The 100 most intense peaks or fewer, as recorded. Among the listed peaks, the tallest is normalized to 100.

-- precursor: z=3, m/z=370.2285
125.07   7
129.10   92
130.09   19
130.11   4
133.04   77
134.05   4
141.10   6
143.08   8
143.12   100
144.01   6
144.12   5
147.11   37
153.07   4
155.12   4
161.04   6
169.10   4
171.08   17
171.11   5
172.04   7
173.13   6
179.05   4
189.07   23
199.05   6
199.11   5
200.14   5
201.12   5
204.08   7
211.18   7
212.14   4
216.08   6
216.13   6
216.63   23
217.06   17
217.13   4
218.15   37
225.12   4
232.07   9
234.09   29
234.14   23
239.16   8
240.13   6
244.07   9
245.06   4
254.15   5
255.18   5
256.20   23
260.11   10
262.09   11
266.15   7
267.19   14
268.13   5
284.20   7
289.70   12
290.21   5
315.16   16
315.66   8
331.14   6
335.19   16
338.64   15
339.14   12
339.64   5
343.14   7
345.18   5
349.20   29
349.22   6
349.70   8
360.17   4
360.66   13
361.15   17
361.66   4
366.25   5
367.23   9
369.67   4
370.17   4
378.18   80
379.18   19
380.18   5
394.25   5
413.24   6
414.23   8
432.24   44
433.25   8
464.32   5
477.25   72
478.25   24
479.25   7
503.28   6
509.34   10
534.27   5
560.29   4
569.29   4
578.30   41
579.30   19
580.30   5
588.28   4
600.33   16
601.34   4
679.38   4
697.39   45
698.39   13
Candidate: [Carbamidomethyl]-LIKPPAPTSK
Conf.: high, 85%
Close rivals: none of these, very low, 15%
Modified residues: carbamidomethylation on the N-terminus
Calculated mass: 1107.6652 Da
Bonds covered: 9 of 9
Measured neutral mass: 1107.664 Da
Marked peaks:
- 147.11: y1+
- 234.14: y2+
- 335.19: y3+
- 432.24: y4+
- 216.63: y4++
- 503.28: y5+
- 600.33: y6+
- 697.39: y7+
- 349.20: y7++
- 413.24: y8++
- 171.11: b1+
- 284.20: b2+
- 509.34: b4+
- 255.18: b4++
- 129.10: y1-H2O+
- 130.09: y1-NH3+
- 216.13: y2-H2O+
- 414.23: y4-H2O+
- 679.38: y7-H2O+
- 143.12: a1+
- 256.20: a2+
- 266.15: internal-PPA
- 394.25: internal-KPPA
- 130.11: y1-H2O+ iso1
- 144.12: a1+ iso1
- 217.13: y4++ iso1
- 349.70: y7++ iso1
- 433.25: y4+ iso1
- 601.34: y6+ iso1
- 698.39: y7+ iso1

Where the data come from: Digestion was done with trypsin. The spectra come from Orbitrap Exploris 480, and fragmentation was by HCD.